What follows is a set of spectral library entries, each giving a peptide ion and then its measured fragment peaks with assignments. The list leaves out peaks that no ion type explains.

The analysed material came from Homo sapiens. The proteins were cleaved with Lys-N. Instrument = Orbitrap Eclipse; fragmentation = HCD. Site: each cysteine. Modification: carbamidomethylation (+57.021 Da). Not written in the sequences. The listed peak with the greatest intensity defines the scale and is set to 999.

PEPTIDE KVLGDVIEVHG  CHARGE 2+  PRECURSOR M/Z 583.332
200.17 75 a2+
210.16 83 b2-H2O+
211.14 88 b2-NH3+
213.10 999 y2+
228.17 177 b2+
237.13 77 int(VH)
312.17 275 y3+
323.24 90 b3-H2O+
341.26 98 b3+
385.21 158 int(VLGD)
441.21 167 y4+
513.30 79 b5+
554.29 119 y5+
612.37 103 b6+
653.36 135 y6+
725.46 79 b7+
750.38 96 y7-H2O+
768.39 80 y7+
825.41 424 y8+
854.49 252 b8+
925.57 71 a9+
938.49 817 y9+
953.57 273 b9+
1037.56 250 y10+
Chance of being right: 99%

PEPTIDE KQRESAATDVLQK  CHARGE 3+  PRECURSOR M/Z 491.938
120.08 371 b2-H2O++
129.10 999 y1-H2O+
130.09 247 y1-NH3+
147.11 463 y1+
258.14 263 y2-NH3+
275.17 251 y2+
386.21 189 b7++
388.25 166 y3+
485.73 659 b9-NH3++
486.26 511 precursor-NH3+++
494.24 952 b9++
535.27 215 b10-NH3++
543.78 440 b10++
602.34 222 y5+
673.36 365 y12++
703.40 205 y6+
987.49 327 b9+
1086.55 218 b10+
Chance of being right: 99%